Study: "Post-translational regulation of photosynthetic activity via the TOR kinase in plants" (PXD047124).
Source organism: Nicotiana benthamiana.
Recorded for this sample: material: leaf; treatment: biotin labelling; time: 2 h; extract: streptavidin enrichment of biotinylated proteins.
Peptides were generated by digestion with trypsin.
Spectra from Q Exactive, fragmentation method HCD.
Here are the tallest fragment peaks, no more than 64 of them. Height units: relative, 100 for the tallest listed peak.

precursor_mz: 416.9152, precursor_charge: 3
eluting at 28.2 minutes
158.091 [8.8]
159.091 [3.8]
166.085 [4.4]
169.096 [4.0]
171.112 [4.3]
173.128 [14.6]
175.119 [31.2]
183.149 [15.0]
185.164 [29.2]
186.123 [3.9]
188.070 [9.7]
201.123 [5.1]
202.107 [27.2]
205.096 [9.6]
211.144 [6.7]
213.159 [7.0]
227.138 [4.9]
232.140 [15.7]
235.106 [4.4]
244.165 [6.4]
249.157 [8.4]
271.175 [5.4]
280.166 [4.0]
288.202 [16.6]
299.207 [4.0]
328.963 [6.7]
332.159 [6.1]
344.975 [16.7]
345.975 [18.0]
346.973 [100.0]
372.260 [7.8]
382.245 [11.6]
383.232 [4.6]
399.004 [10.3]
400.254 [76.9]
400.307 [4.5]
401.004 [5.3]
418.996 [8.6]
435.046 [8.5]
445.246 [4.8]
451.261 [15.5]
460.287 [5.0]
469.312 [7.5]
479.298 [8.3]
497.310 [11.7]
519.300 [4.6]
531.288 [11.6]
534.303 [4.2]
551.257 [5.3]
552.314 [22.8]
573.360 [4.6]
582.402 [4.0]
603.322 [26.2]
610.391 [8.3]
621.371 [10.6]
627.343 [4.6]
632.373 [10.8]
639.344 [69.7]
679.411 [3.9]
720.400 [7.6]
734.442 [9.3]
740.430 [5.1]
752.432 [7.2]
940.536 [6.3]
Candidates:
- KGTIPLSTYLR (0.99)
Modifications: none; Chemical formula: C57H97N15O16; Calculated monoisotopic mass: 1247.7238 Da; Precursor error: -0.0 ppm; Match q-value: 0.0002; Neutral mass: 1247.724 Da; Residues the ladder does not order: K1-G2, T3-I4
Fragment ions:
m/z 400.254: b(4)
m/z 639.344: y(5)
m/z 175.119: y(1)
m/z 552.314: y(4)
m/z 288.202: y(2)
m/z 451.261: y(3)
m/z 497.310: b(5)
m/z 382.245: b(4)-18
m/z 158.091: y(1)-17
m/z 249.157: b(5)^2
m/z 610.391: b(6)
m/z 479.298: b(5)-18
m/z 372.260: a(4)
m/z 469.312: a(5)
m/z 752.432: y(6)
m/z 271.175: y(2)-17
m/z 383.232: b(4)-17
m/z 534.303: y(4)-18
m/z 169.096: b(2)-17
m/z 679.411: b(7)-18
m/z 186.123: b(2)